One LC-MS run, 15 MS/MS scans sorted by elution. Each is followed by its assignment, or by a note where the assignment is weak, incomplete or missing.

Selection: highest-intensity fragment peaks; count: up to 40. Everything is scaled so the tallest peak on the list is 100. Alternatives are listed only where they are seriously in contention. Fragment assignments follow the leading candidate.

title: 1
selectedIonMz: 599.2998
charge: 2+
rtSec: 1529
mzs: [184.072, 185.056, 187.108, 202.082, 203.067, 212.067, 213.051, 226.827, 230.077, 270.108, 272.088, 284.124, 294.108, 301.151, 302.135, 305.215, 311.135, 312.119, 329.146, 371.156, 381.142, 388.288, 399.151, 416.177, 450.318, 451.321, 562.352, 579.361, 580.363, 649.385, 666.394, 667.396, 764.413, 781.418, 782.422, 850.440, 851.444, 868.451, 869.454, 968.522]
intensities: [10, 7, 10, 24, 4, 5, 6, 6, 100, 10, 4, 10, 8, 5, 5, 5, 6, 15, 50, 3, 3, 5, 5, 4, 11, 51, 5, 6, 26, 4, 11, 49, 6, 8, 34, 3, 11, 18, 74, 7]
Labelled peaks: 451.32 (y1); 580.36 (y2); 667.40 (y3); 782.42 (y4); 869.45 (y5); 968.52 (y6); 230.08 (b2); 329.15 (b3); 416.18 (b4); 562.35 (y2-H2O); 649.39 (y3-H2O); 764.41 (y4-H2O); 851.44 (y5-H2O); 212.07 (b2-H2O); 213.05 (b2-NH3); 311.14 (b3-H2O); 312.12 (b3-NH3); 399.15 (b4-NH3); 202.08 (a2); 301.15 (a3); 185.06 (internal SD-H2O); 187.11 (internal VS); 203.07 (internal SD); 284.12 (internal DVS-H2O); 302.14 (internal DVS); 305.22 (whole tag)
Proposed peptides:
  NDVSDSEK[TMTpro] (prob. 0.99)

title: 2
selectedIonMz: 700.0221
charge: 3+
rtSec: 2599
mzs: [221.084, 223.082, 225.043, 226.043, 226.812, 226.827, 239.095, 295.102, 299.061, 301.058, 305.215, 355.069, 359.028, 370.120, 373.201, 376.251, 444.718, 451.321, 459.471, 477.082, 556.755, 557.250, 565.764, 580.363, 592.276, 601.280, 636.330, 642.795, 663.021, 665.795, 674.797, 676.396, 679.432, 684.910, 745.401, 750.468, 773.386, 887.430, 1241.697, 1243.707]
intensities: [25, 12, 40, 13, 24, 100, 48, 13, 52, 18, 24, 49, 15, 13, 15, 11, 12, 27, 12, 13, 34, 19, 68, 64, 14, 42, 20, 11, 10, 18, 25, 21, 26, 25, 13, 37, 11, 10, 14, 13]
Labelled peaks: 451.32 (y1); 580.36 (y2); 679.43 (y3); 750.47 (y4); 636.33 (b2); 773.39 (b3); 887.43 (b4); 565.76 (b6 2+); 601.28 (b7 2+); 674.80 (b8 2+); 556.76 (b6-H2O 2+); 557.25 (b6-NH3 2+); 592.28 (b7-H2O 2+); 665.80 (b8-H2O 2+); 745.40 (a3); 305.22 (whole tag)
Proposed peptides:
  [TMTpro]-W[Oxidation]EHNQDAM[Oxidation]AVEK[TMTpro] (prob. 0.75)

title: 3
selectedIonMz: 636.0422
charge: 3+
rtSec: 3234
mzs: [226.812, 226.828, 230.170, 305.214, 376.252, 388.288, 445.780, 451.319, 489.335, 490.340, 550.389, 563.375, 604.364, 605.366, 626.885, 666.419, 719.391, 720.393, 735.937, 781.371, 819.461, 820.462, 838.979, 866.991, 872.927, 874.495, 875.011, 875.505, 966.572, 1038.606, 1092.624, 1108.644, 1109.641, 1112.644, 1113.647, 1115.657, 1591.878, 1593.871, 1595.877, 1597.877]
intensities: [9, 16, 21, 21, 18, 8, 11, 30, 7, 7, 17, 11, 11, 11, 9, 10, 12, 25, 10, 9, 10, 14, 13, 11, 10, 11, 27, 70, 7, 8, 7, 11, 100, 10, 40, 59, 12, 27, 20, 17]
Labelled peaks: 451.32 (y1); 563.38 (y4 2+); 735.94 (y7 2+); 781.37 (b4); 490.34 (y3-NH3 2+); 719.39 (b7-H2O 2+); 305.21 (whole tag)
Proposed peptides:
  [TMTpro]-MTQ[Deamidated]DELK[TMTpro]K[TMTpro] (prob. 0.45)

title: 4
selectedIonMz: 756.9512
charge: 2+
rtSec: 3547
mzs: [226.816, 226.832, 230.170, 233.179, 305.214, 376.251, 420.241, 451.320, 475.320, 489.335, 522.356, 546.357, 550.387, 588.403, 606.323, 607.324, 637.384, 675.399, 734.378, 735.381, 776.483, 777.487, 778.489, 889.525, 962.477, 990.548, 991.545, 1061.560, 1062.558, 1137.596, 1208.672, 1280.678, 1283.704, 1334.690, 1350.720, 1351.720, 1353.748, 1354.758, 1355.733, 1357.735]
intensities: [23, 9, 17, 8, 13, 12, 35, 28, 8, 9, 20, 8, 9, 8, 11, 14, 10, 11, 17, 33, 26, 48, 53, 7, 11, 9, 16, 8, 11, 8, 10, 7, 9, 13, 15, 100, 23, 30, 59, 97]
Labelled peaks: 451.32 (y1); 522.36 (y2); 637.38 (y3); 475.32 (b2); 546.36 (b3); 675.40 (b4); 990.55 (b7); 305.21 (whole tag); 991.55 (b7 M+1)
Proposed peptides:
  [TMTpro]-GLAESIDAK[TMTpro] with an M+1 precursor (prob. 0.40)
  [TMTpro]-GLAESLDAK[TMTpro] with an M+1 precursor (prob. 0.40)
Leucine and isoleucine cannot be told apart here.

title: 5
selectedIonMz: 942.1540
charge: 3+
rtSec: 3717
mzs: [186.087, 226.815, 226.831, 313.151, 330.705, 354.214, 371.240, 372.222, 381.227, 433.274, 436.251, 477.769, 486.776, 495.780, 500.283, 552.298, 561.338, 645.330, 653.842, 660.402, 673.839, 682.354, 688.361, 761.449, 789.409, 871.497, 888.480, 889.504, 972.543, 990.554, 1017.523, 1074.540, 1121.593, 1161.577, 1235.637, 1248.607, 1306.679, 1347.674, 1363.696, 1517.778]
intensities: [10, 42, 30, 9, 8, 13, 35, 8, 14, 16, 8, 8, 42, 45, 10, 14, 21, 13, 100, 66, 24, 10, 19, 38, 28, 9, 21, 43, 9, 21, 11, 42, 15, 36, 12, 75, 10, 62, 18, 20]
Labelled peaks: 371.24 (y3); 500.28 (y4); 688.36 (y6); 789.41 (y7); 888.48 (y8); 1017.52 (y9); 1074.54 (y10); 1161.58 (y11); 1248.61 (y12); 1347.67 (y13); 1517.78 (y15); 433.27 (b1); 660.40 (b3); 761.45 (b4); 889.50 (b5); 990.55 (b6); 1121.59 (b7); 1235.64 (b8); 1306.68 (b9); 1363.70 (b10); 354.21 (y3-NH3); 871.50 (b5-H2O); 972.54 (b6-H2O); 186.09 (internal NA)
Proposed peptides:
  [TMTpro]-QQVTQTMNAGIVSSGEVTSTEPVR with an M+1 precursor (prob. 0.99)

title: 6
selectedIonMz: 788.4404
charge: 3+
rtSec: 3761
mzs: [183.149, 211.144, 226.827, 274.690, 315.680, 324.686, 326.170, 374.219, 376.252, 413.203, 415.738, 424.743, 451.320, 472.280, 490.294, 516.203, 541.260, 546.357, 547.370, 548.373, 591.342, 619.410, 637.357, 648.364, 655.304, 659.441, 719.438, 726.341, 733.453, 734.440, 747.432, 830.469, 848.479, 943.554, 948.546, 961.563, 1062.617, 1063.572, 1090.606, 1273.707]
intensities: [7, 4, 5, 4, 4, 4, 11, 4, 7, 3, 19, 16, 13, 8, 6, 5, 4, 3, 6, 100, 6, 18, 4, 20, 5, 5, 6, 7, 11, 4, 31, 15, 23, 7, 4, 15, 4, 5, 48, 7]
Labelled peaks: 451.32 (y1); 548.37 (y2); 274.69 (y2 2+); 619.41 (y3); 733.45 (y4); 948.55 (y6); 1063.57 (y7); 1273.71 (y9); 637.36 (y9 2+); 376.25 (b1); 490.29 (b2); 591.34 (b3); 648.36 (b4); 747.43 (b5); 848.48 (b6); 961.56 (b7); 1090.61 (b8); 472.28 (b2-H2O); 830.47 (b6-H2O); 943.55 (b7-H2O); 719.44 (a5); 1062.62 (a8); 183.15 (internal PI-CO); 211.14 (internal PI); 326.17 (internal PIN[Deamidated]); 413.20 (internal PIN[Deamidated]S); 541.26 (internal PIN[Deamidated]SQ); 655.30 (internal PIN[Deamidated]SQN)
Proposed peptides:
  [TMTpro]-ANTGVTLEPIN[Deamidated]SQNAPK[TMTpro] (prob. 0.85)
  [TMTpro]-ANTGVTLEPINSQN[Deamidated]APK[TMTpro] (prob. 0.05)
Same sequence; the site is what is uncertain.

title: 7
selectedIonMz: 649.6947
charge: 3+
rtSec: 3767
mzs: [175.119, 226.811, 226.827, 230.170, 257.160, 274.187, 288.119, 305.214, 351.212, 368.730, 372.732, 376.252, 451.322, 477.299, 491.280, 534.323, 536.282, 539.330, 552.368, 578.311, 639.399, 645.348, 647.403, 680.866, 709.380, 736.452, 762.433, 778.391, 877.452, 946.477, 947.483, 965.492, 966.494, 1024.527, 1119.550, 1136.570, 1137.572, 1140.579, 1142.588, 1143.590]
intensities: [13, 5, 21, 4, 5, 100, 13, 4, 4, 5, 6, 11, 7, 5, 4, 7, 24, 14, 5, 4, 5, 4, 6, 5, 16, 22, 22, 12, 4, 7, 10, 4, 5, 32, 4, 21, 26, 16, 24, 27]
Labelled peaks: 451.32 (y1); 552.37 (y2); 639.40 (y3); 736.45 (y4); 368.73 (y4 2+); 376.25 (b1); 491.28 (b2); 578.31 (b3); 778.39 (b5); 877.45 (b6); 946.48 (b7-H2O); 305.21 (whole tag); 947.48 (b7-H2O M+1)
Proposed peptides:
  [TMTpro]-ADSAEVSMIPSTK[TMTpro] with an M+3 precursor (prob. 0.99)

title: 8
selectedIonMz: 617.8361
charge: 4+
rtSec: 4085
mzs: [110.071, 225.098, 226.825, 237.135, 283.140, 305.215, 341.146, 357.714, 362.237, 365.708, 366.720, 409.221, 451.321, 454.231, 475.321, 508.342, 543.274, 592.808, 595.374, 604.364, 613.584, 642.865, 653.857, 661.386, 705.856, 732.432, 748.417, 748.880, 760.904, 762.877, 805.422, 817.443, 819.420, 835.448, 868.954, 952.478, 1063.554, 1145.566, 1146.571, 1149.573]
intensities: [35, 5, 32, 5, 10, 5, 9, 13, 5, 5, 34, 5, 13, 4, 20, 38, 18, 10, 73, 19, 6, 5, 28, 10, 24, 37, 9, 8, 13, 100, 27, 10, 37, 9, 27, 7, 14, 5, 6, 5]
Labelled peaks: 451.32 (y1); 508.34 (y2); 595.37 (y3); 732.43 (y4); 366.72 (y4 2+); 653.86 (y9 2+); 760.90 (y11 2+); 817.44 (y12 2+); 362.24 (b1); 475.32 (b2); 604.36 (b3); 661.39 (b4); 748.42 (b5); 835.45 (b6); 1063.55 (b8); 357.71 (y4-H2O 2+); 613.58 (p-NH3 4+); 225.10 (internal HS); 237.14 (internal VH); 110.07 (immonium H); 305.22 (whole tag)
Proposed peptides:
  [TMTpro]-GIEGSSLDVPENIVHSGK[TMTpro] with a sodium ion in place of a proton (+21.982 Da) (unlocalised) (prob. 0.90)

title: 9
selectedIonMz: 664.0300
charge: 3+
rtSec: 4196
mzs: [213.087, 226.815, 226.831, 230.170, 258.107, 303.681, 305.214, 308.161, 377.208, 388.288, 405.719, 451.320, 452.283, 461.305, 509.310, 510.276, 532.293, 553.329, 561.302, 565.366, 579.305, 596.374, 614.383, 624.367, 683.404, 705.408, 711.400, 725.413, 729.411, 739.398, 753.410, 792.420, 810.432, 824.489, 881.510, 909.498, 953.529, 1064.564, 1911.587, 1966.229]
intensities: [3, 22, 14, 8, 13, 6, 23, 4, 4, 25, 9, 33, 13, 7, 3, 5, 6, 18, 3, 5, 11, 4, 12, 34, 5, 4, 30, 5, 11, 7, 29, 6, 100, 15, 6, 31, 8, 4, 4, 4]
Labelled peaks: 451.32 (y1); 614.38 (y2); 711.40 (y3); 824.49 (y4); 953.53 (y5); 452.28 (b1); 553.33 (b2); 624.37 (b3); 753.41 (b4); 810.43 (b5); 909.50 (b6); 1064.56 (y6-NH3); 532.29 (y6-H2O 2+); 792.42 (b5-H2O); 596.37 (a3); 725.41 (a4); 881.51 (a6); 258.11 (internal QE); 305.21 (whole tag)
Proposed peptides:
  [TMTpro]-FTAEGVQEID[Dehydrated]YK[TMTpro] (prob. 0.85)

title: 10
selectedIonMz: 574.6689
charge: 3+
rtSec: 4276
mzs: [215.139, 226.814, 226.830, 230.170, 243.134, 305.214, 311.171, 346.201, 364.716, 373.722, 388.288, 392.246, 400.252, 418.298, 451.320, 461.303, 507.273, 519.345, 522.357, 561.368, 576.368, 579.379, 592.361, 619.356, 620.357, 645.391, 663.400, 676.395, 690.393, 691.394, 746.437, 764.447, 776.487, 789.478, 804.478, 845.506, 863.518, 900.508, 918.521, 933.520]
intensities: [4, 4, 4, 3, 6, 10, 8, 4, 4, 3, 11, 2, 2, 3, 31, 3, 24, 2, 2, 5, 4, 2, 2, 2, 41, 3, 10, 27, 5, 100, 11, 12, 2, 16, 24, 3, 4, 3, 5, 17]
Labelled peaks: 451.32 (y1); 522.36 (y2); 579.38 (y3); 676.40 (y4); 789.48 (y5); 918.52 (y6); 392.25 (b1); 507.27 (b2); 620.36 (b3); 691.39 (b4); 804.48 (b5); 933.52 (b6); 561.37 (y3-H2O); 900.51 (y6-H2O); 592.36 (a3); 663.40 (a4); 776.49 (a5); 215.14 (internal LE-CO); 243.13 (internal LE); 305.21 (whole tag)
Proposed peptides:
  [TMTpro]-SDLALELD[Dehydrated]GAK[TMTpro] (prob. 0.90)

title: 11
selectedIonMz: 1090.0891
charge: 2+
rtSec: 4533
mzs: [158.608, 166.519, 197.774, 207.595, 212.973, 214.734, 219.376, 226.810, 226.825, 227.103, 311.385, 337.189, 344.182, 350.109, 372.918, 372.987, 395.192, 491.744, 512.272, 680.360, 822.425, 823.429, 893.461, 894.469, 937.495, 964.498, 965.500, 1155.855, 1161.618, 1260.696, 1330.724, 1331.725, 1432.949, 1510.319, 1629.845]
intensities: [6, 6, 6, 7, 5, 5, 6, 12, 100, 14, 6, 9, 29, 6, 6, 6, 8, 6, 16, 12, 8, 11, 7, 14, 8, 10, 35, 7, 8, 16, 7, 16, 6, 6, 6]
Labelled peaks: 344.18 (y3); 512.27 (y5); 680.36 (y7); 823.43 (b5); 894.47 (b6); 965.50 (b7); 1161.62 (b9); 1260.70 (b10); 1331.73 (b11); 337.19 (internal APAP); 395.19 (internal PAPE)
Proposed peptides:
  [TMTpro]-FGQGEAAPVVAPAPAPAPEV (prob. 0.90)

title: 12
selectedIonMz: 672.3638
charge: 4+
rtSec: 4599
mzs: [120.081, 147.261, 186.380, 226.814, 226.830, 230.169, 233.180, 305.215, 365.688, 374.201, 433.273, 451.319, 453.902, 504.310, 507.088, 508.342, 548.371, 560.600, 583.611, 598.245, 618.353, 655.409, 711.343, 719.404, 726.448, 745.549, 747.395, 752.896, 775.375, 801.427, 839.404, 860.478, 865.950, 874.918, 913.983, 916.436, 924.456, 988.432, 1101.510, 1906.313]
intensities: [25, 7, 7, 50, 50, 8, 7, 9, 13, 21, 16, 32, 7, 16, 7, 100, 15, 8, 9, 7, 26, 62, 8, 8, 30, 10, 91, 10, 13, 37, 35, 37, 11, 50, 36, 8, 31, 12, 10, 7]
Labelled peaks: 451.32 (y1); 508.34 (y2); 655.41 (y3); 726.45 (y4); 752.90 (y11 2+); 801.43 (y12 2+); 913.98 (y15 2+); 433.27 (b1); 504.31 (b2); 618.35 (b3); 747.40 (b4); 860.48 (b5); 719.40 (a4); 120.08 (immonium F); 305.22 (whole tag)
Proposed peptides:
  [TMTpro]-QANELPGAPSQEEAVIAFGK[TMTpro] plus a sodium ion in place of a proton (+21.982 Da), site not determined (prob. 0.90)

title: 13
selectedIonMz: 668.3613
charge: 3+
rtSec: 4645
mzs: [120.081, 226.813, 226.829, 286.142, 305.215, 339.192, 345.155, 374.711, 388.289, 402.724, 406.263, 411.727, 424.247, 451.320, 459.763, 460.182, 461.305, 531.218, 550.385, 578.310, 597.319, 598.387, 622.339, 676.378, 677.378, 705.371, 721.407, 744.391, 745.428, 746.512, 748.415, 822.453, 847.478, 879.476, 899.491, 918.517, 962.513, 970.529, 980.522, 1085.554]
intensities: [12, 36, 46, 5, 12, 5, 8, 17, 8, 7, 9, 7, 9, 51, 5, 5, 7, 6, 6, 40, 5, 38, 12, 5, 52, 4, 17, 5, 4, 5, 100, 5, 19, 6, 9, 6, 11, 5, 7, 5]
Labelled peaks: 451.32 (y1); 598.39 (y2); 899.49 (y5); 970.53 (y6); 1085.55 (y7); 406.26 (b1); 578.31 (b3); 677.38 (b4); 748.42 (b5); 847.48 (b6); 918.52 (b7); 286.14 (internal DVA); 120.08 (immonium F); 305.22 (whole tag)
Proposed peptides:
  [TMTpro]-TGDVAVADAD[Dehydrated]GFFK[TMTpro] (prob. 0.85)

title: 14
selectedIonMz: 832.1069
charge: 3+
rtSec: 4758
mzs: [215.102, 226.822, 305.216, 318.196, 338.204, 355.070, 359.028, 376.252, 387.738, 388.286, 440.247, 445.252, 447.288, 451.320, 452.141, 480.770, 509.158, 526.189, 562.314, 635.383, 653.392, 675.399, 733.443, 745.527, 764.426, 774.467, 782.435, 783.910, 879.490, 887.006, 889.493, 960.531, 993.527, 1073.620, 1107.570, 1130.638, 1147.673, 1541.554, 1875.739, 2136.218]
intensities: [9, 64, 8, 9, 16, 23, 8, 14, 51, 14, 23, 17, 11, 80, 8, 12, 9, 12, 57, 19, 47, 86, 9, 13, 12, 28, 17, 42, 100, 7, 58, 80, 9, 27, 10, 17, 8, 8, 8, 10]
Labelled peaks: 451.32 (y1); 653.39 (y2); 782.44 (y3); 879.49 (y4); 440.25 (y4 2+); 993.53 (y5); 1107.57 (y6); 376.25 (b1); 447.29 (b2); 562.31 (b3); 675.40 (b4); 774.47 (b5); 889.49 (b6); 960.53 (b7); 1073.62 (b8); 1130.64 (b9); 635.38 (y2-H2O); 764.43 (y3-H2O); 215.10 (internal VD); 305.22 (whole tag)
Proposed peptides:
  [TMTpro]-AADLVDALGQENNPEW[Oxidation]K[TMTpro] (prob. 0.90)

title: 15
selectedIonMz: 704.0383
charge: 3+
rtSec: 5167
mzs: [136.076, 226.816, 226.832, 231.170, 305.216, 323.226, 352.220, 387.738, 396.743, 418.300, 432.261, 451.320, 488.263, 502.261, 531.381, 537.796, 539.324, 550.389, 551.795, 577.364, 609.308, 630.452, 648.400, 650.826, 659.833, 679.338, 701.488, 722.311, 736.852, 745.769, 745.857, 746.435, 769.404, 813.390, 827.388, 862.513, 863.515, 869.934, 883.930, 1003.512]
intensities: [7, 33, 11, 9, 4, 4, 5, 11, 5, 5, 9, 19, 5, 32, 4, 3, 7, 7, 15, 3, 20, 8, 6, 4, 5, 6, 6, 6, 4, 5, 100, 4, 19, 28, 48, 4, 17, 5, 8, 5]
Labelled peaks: 231.17 (y2); 769.40 (b4); 1003.51 (b6); 502.26 (b6 2+); 551.80 (b7 2+); 609.31 (b8 2+); 659.83 (b9 2+); 745.86 (b11 2+); 827.39 (b12 2+); 883.93 (b13 2+); 650.83 (b9-H2O 2+); 679.34 (b10-H2O 2+); 736.85 (b11-H2O 2+); 136.08 (immonium Y); 305.22 (whole tag)
Proposed peptides:
  [TMTpro]-AEYTPHVDTGDYIIVL (prob. 0.99)

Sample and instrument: The peptides come from proteins digested with trypsin. Spectra were acquired on Orbitrap Fusion Lumos.